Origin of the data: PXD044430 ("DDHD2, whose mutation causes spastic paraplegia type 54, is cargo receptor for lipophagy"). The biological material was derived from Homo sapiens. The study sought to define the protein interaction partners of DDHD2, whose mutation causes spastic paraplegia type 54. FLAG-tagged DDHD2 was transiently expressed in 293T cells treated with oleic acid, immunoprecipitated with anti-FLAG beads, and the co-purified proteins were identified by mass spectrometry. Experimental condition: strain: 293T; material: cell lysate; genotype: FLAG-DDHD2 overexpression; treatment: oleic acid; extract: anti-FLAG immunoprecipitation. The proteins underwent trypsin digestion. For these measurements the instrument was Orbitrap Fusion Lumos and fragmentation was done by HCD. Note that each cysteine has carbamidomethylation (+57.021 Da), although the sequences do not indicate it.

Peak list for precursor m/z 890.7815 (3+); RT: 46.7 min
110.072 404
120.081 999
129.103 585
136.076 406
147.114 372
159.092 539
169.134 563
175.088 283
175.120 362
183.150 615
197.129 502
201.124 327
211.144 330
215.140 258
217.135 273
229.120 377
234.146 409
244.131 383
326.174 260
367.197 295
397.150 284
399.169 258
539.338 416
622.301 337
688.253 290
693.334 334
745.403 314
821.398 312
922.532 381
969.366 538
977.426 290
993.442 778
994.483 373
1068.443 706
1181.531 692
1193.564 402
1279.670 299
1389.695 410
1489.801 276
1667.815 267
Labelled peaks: y1 = 147.114; y2 = 234.146; y8 = 922.532; y11 = 1279.670; y13 = 1489.801; y13 2+ = 745.403; b9 = 1068.443; b10 = 1181.531; y1-H2O = 129.103; a2 = 215.140; internal PID = 326.174; H immonium = 110.072; F immonium = 120.081
Best hit: ELNEHADCVLPIDNQSLFDIISK
Confidence: highly likely
Modifications: only the fixed ones; Chemical formula: C116H184N30O40S; Calculated monoisotopic mass: 2669.3007 Da; Precursor error: +8.2 ppm; Matched intensity: 36%; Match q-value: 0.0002; Source protein: Tubulin epsilon chain (TUBE1, Q9UJT0); Measured neutral mass: 2669.323 Da; Order not fixed by the main ion series: E1-V9, P11-I12, D13-Q15, S16-I21